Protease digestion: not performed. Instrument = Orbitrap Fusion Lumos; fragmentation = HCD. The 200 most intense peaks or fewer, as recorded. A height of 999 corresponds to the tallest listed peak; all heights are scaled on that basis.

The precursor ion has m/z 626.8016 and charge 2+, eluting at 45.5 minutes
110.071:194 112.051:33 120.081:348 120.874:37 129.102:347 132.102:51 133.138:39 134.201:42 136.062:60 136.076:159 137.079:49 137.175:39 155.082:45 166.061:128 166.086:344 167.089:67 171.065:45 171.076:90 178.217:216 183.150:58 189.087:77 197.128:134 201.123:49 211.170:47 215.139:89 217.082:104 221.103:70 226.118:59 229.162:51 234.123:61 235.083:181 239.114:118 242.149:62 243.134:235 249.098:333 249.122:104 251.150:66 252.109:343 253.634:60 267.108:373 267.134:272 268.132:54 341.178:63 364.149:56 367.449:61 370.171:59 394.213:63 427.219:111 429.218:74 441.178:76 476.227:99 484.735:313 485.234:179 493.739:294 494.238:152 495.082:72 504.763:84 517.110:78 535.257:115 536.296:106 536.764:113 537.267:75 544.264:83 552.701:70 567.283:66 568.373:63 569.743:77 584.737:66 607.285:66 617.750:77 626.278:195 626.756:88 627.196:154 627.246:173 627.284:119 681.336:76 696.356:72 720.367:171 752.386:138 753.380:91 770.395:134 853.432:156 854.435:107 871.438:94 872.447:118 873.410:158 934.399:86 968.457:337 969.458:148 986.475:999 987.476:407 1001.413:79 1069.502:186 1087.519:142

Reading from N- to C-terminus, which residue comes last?
F (phenylalanine).

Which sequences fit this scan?
EHIRYATDTF, 0.99

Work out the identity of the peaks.
- Imm-H, 110.071
- Imm-F, 120.081
- Imm-Y, 136.076
- y1, 166.086
- y1 13C, 167.089
- internal TD-CO, 189.087
- internal TD, 217.082
- a2, 239.114
- b2-H2O, 249.098
- y2-H2O, 249.122
- internal HI, 251.150
- b2, 267.108
- y2, 267.134
- b5-H2O++, 341.178
- y3-H2O, 364.149
- b7-H2O++, 427.219
- b8-H2O++, 484.735
- b8-H2O++ 13C, 485.234
- b8++, 493.739
- b8++ 13C, 494.238
- b9-H2O++, 535.257
- b4, 536.296
- b9++, 544.264
- b6-H2O, 752.386
- b6, 770.395
- b7-H2O, 853.432
- b7-H2O 13C, 854.435
- b7, 871.438
- y7, 873.410
- b8-H2O, 968.457
- b8-H2O 13C, 969.458
- b8, 986.475
- b8 13C, 987.476
- b9-H2O, 1069.502
- b9, 1087.519

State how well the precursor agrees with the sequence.
theoretical_mz=626.8015; error=+0.2 ppm.

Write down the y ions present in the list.
y1, y2 and y7.

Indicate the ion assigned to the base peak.
Ion: b8. m/z: 986.475. Corresponds to the first 8 residues (EHIRYATD), charge 1+.